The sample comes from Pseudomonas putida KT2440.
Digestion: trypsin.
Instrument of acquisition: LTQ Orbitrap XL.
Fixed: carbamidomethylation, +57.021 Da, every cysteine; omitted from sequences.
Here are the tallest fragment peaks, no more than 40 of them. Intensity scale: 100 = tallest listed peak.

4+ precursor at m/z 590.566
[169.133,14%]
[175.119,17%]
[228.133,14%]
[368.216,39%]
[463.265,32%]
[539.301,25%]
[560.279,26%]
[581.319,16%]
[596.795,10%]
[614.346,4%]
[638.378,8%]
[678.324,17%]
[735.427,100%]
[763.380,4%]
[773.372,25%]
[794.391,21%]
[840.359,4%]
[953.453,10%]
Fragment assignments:
175.119  y1 +R
539.301  y4 +NIH
638.378  y5 +V
735.427  y6 +P
368.216  y6^2
614.346  b6
596.795  b11^2
678.324  b12^2 +Y
763.380  b14^2 +VA
228.133  int. NI
Peptide: KVADTVKYDGDYVAVPVNIHR, probability 0.90
Calculated monoisotopic mass: 2358.2332 Da
Share of listed intensity explained: 62%
Bond coverage: 8 of 20
Protein match: Mannose/glucose ABC transporter, glucose-binding periplasmic protein (gtsA, Q88P38)
Location: 126-146
Taxon: Pseudomonas putida
Stretches of unproven order: K1-V6, K7-D11, V13-A14, N18-H20